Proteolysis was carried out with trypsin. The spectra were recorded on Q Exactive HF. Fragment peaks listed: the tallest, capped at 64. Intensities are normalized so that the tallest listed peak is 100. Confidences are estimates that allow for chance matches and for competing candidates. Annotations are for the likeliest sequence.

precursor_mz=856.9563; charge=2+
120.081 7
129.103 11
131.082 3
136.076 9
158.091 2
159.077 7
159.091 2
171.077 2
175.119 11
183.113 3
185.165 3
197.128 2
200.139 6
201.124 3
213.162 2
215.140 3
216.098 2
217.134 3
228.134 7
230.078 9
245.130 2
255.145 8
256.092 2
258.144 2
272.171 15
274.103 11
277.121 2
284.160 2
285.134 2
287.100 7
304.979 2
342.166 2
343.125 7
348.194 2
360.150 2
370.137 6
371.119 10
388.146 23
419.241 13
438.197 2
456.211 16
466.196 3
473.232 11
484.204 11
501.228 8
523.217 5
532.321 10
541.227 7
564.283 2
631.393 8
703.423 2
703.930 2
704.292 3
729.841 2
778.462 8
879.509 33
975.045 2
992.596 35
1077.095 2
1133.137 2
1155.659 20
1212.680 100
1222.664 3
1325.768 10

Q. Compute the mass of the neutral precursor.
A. 1711.898 Da, obtained as 2 × (m/z − 1.00728).

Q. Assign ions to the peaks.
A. y1 = 175.119, y2 = 272.171, y3 = 419.241, y4 = 532.321, y5 = 631.393, y6 = 778.462, y7 = 879.509, y8 = 992.596, y9 = 1155.659, y10 = 1212.680, y11 = 1325.768, b2 = 159.077, b3 = 274.103, b4 = 388.146, b5 = 501.228, y1-NH3 = 158.091, y2-NH3 = 255.145, b3-H2O = 256.092, b4-H2O = 370.137, b4-NH3 = 371.119, b5-NH3 = 484.204, b6-NH3 = 541.227, b7-NH3 = 704.292, a2 = 131.082, a4 = 360.150, internal VL-CO = 185.165, internal IT-H2O = 197.128, internal NI-CO = 200.139, internal VL = 213.162, internal IT = 215.140, internal FP-CO = 217.134, internal NI = 228.134, internal DN = 230.078, internal FP = 245.130, internal GDN = 287.100, internal TFV = 348.194, imm(F) = 120.081, imm(Y) = 136.076

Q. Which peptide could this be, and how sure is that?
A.
- TGDNIGYITFVLFPR (99%)